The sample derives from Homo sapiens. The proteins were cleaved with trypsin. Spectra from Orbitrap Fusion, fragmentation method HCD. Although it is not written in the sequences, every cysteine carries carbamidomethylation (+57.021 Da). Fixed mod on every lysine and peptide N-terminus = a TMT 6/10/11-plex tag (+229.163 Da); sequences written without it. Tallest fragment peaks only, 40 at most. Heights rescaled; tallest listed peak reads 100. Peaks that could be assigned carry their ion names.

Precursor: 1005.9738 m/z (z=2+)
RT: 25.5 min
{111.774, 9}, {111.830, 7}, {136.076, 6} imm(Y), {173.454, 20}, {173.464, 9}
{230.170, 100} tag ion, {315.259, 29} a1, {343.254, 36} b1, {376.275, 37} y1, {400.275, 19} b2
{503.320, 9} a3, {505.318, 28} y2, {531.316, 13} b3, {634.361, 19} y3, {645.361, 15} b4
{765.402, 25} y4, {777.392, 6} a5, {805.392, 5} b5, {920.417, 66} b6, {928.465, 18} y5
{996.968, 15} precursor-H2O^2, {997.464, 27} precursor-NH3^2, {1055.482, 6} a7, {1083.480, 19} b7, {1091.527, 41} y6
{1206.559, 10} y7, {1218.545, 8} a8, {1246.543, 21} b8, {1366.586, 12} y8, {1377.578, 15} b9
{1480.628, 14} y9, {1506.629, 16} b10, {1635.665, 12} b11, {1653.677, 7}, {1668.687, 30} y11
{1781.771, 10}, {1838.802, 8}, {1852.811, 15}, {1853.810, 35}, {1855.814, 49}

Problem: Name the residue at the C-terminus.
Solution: Lysine, i.e. K.

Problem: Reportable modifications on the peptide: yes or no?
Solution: None.

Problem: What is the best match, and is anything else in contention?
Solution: IGMNCDYYMEEK
Confidence in the match: very strong
Runners-up: none found

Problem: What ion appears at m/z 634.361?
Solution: The signal at m/z 634.361 is annotated y3: the last 3 residues (EEK), charge 1+.

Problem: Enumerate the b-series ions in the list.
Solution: b1, b2, b3, b4, b5, b6, b7, b8, b9, b10 and b11.

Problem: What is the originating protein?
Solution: T-complex protein 11 homolog (TCP11, Q8WWU5), residues 62 to 73.